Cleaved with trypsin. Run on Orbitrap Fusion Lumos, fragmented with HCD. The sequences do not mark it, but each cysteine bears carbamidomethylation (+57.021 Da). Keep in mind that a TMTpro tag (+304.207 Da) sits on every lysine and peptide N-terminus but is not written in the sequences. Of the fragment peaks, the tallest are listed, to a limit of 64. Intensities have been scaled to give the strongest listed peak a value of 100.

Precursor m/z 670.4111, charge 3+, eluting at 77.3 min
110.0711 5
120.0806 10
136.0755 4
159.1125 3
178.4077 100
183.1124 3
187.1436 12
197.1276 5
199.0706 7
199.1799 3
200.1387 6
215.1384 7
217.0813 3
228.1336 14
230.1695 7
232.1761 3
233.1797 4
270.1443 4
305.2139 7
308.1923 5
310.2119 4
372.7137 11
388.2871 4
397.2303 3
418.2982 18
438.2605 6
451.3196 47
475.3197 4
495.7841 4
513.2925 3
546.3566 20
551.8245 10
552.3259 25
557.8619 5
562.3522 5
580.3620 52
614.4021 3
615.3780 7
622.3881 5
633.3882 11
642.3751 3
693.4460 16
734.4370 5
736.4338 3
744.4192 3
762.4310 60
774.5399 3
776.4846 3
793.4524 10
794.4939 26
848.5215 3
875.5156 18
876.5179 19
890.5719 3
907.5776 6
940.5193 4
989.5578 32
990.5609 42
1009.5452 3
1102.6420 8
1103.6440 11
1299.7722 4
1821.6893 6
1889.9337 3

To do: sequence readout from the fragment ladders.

The precursor's neutral mass is 2008.211 Da, given m/z 670.4111 and charge 3+.

y series | from C-terminus | start H2O + H+ (19.018):
y1 451.3196: +432.3018 = K(+304.21)
y2 580.3620: +129.0424 = E
y3 693.4460: +113.0840 = L/I
y4 794.4939: +101.0479 = T
y5 907.5776: +113.0837 = L/I
Whole peptide (MH+) minus the last y ion: 1101.64 = a gap, left open

b series, N-terminal end first, starting from the mass of a proton (1.007):
b1 418.2982: +417.2909 = L/I with the terminal +304.21
b2 546.3566: +128.0584 = Q
b3 633.3882: +87.0316 = S
b4 762.4310: +129.0428 = E
b5 875.5156: +113.0846 = L/I
b6 989.5578: +114.0422 = N
b7 1102.6420: +113.0842 = L/I

The spectrum is assigned to LQSEINLLTLEK, calculated mass 2008.207 Da. Note that the steps do not separate L from I.

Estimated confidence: very strong
Ions assigned: 451.3196: y1; 580.3620: y2; 693.4460: y3; 794.4939: y4; 907.5776: y5; 418.2982: b1; 546.3566: b2; 633.3882: b3; 762.4310: b4; 875.5156: b5; 989.5578: b6; 1102.6420: b7; 562.3522: y2-H2O; 776.4846: y4-H2O; 615.3780: b3-H2O; 744.4192: b4-H2O; 734.4370: a4; 187.1436: internal LT-CO; 197.1276: internal LT-H2O; 199.0706: internal SE-H2O; 200.1387: internal IN-CO; 215.1384: internal LT; 217.0813: internal SE; 228.1336: internal IN; 305.2139: tag ion; 876.5179: b5+i